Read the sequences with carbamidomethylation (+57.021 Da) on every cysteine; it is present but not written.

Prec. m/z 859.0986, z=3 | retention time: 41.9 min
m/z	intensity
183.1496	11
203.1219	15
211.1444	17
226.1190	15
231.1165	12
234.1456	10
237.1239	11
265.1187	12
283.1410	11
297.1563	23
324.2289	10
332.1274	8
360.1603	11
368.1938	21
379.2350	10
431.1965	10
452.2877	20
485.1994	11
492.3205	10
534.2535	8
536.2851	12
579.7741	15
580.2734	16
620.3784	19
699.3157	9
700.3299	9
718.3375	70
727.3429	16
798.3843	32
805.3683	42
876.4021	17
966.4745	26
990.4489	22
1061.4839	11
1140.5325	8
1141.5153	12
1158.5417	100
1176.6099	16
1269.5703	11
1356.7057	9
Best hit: VMEAPQAAPAPLLQPANASPSGQDSK
Conf.: 99%
PTMs: none
Elemental formula: C110H179N31O38S
Calculated monoisotopic mass: 2574.2748 Da
Error: -0.3 ppm
Explained intensity: 94%
Bonds covered: 15 of 25
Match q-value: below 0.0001
Species: Gibberella zeae
Order not fixed by the main ion series: V1-M2, P5-A7, P9-A10, P11-L12, L13-Q14, P20-S21, G22-D24, S25-K26
Ion assignments:
| m/z | ion |
|---|---|
| 183.1496 | int(PL-CO) |
| 203.1219 | a2 |
| 211.1444 | int(PL) |
| 226.1190 | int(PQ) |
| 231.1165 | b2 |
| 234.1456 | y2 |
| 283.1410 | int(PAN) |
| 297.1563 | int(APQ) |
| 324.2289 | int(PLL) |
| 332.1274 | int(MEA) |
| 360.1603 | b3 |
| 368.1938 | int(APQA) |
| 379.2350 | int(PAPL) |
| 431.1965 | b4 |
| 452.2877 | int(PLLQ) |
| 485.1994 | int(PSGQD) |
| 492.3205 | int(PAPLL) |
| 534.2535 | y5 |
| 536.2851 | int(PQAAPA) |
| 579.7741 | y12 2+ |
| 580.2734 | y12 2+ iso1 |
| 620.3784 | int(PAPLLQ) |
| 700.3299 | y7-H2O |
| 718.3375 | y7 |
| 727.3429 | b7 |
| 798.3843 | b8 |
| 805.3683 | y8 |
| 876.4021 | y9 |
| 966.4745 | b10 |
| 990.4489 | y10 |
| 1061.4839 | y11 |
| 1140.5325 | y12-H2O |
| 1141.5153 | y12-NH3 |
| 1158.5417 | y12 |
| 1176.6099 | b12 |
| 1269.5703 | y13-NH3 |

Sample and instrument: Species: Fusarium graminearum. Stress granule-enriched fraction separated by SDS-PAGE; bands excised and trypsin digested; EASY-nLC-1000 with PepMap C18, 90 min gradient; Q Exactive, positive mode, data-dependent top-10 HCD. The digestion used trypsin. Data were collected on Q Exactive.